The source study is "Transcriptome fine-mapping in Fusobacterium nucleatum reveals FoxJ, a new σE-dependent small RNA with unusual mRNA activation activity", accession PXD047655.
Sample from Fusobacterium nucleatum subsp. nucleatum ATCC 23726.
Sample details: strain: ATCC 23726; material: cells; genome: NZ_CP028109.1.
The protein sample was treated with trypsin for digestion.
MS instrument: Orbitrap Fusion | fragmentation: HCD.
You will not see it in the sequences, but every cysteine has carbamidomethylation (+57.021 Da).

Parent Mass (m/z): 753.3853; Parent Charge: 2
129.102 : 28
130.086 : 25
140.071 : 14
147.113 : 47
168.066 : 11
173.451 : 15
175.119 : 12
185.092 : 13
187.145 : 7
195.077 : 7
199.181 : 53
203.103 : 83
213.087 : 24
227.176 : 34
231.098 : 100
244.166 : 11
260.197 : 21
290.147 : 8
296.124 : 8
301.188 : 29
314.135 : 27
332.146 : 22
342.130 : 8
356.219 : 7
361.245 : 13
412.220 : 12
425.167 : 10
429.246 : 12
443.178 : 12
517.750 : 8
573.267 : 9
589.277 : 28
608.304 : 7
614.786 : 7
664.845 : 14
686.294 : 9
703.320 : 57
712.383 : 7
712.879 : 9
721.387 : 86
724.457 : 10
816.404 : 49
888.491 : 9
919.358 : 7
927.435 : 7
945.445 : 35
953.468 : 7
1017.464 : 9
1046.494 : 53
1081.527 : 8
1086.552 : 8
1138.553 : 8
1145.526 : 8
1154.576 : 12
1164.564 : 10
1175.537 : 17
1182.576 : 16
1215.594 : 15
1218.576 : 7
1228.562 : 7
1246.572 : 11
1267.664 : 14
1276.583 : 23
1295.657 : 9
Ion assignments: 721.387 [precursor-CH4SO++] | 199.181 [a2] | 147.113 [y1] | 227.176 [b2] | 129.102 [y1-H2O] | 130.086 [y1-NH3] | 260.197 [y2] | 1182.576 [b10-CH4SO] | 1215.594 [y10-CH4SO] | 361.245 [y3] | 1246.572 [b10] | 1295.657 [b11-CH4SO] | 573.267 [b9++] | 1017.464 [b8] | 888.491 [y7] | 1145.526 [b9] | 1081.527 [b9-CH4SO] | 1086.552 [y9-CH4SO] | 953.468 [b8-CH4SO] | 1218.576 [a10] | 356.219 [b3] | 614.786 [b10-H2O++] | 1228.562 [b10-H2O]
Hits:
* ILEM[Oxidation]DRENQTIK, near certain, 99%
Monoisotopic mass: 1504.7555 Da | Precursor error: +0.3 ppm | Share of listed intensity explained: 35% | Precursor neutral mass: 1504.756 Da
Another precursor seems to contribute: TETETEINCQGPK, 2+, precursor 753.84. Ions: 231.098 [b2] | 244.166 [y2] | 301.188 [y3] | 332.146 [b3] | 429.246 [y4] | 589.277 [y5] | 703.320 [y6] | 816.404 [y7] | 945.445 [y8] | 1046.494 [y9] | 1175.537 [y10] | 1276.583 [y11]